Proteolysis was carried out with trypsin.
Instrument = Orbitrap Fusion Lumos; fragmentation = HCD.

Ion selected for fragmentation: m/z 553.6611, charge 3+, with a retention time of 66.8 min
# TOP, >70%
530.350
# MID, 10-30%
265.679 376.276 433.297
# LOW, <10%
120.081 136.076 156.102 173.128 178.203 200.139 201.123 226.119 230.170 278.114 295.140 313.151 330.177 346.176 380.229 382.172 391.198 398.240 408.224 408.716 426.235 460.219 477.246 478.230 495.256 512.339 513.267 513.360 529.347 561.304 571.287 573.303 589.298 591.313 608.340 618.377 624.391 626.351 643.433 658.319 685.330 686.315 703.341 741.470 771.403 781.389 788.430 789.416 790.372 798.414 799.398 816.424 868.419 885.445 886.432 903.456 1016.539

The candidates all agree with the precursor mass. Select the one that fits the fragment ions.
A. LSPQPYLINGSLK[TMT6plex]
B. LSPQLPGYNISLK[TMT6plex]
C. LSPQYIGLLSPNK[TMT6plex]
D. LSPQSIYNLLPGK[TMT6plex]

LSPQSIYNLLPGK[TMT6plex], listed as D. Match counts for b and y ions: 3 for A, 3 for B, 4 for C and 12 for D.

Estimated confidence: firm, 99%
Peaks accounted for: 376.276 = y1; 433.297 = y2; 530.350 = y3; 265.679 = y3(2+); 643.433 = y4; 201.123 = b2; 426.235 = b4; 513.267 = b5; 626.351 = b6; 789.416 = b7; 903.456 = b8; 1016.539 = b9; 512.339 = y3-H2O; 408.224 = b4-H2O; 495.256 = b5-H2O; 608.340 = b6-H2O; 771.403 = b7-H2O; 885.445 = b8-H2O; 886.432 = b8-NH3; 173.128 = a2; 398.240 = a4; 226.119 = int PQ; 278.114 = int YN; 295.140 = int SPQ-H2O; 313.151 = int SPQ; 391.198 = int IYN; 478.230 = int SIYN; 589.298 = int PQSIY; 703.341 = int PQSIYN; 136.076 = immonium Y; 230.170 = intact tag